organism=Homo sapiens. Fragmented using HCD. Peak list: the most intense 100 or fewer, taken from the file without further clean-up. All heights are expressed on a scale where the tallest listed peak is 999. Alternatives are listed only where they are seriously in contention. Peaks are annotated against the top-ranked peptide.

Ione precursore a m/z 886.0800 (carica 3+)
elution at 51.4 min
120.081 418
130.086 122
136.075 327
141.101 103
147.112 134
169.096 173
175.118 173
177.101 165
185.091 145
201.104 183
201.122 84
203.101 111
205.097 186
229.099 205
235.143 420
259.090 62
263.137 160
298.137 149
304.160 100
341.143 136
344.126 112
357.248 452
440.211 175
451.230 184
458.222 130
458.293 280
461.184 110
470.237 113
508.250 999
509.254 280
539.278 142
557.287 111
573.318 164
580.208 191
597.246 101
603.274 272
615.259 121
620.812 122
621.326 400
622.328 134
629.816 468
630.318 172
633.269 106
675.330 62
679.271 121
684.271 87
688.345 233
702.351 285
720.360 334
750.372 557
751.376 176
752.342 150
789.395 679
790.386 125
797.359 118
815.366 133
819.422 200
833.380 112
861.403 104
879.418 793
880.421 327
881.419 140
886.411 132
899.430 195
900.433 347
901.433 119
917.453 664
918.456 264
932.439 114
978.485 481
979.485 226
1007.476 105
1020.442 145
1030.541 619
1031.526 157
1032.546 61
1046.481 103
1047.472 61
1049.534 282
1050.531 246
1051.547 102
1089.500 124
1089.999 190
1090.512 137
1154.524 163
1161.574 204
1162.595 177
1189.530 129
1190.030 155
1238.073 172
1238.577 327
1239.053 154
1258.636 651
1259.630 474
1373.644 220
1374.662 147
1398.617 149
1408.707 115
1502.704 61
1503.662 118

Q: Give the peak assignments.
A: 147.112 [y1]; 357.248 [y3]; 458.293 [y4]; 573.318 [y5]; 688.345 [y6]; 789.395 [y7]; 917.453 [y8]; 1030.541 [y9]; 1161.574 [y10]; 1258.636 [y11]; 629.816 [y11²⁺]; 1373.644 [y12]; 1502.704 [y13]; 263.137 [b2]; 720.360 [b7]; 819.422 [b8]; 1007.476 [b10]; 1398.617 [b13]; 130.086 [y1-NH3]; 899.430 [y8-H2O]; 900.433 [y8-NH3]; 620.812 [y11-H2O²⁺]; 1238.073 [y23-H2O²⁺]; 1238.577 [y23-NH3²⁺]; 603.274 [b6-H2O]; 702.351 [b7-H2O]; 932.439 [b9-H2O]; 235.143 [a2]; 979.485 [a10]; 177.101 [internal GF-CO]; 201.104 [internal PM-CO]; 205.097 [internal GF]; 229.099 [internal PM]; 344.126 [internal DPM]; 458.222 [internal LQTD]; 470.237 [internal PMLQ]; 120.081 [immonium F]; 136.075 [immonium Y]; 630.318 [y11²⁺ M+1]; 901.433 [y8-NH3 M+1]; 918.456 [y8 M+1]; 1259.630 [y11 M+1]

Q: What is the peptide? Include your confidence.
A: YVEGTAVVMGFEDPMLQTDDTPIK
Reliability: very likely, 90%
Could also be: none in contention

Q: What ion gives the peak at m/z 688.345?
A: Peak m/z 688.345 -> y6: the last 6 residues (DDTPIK), charge 1+.

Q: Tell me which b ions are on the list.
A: b2, b7, b8, b10 and b13.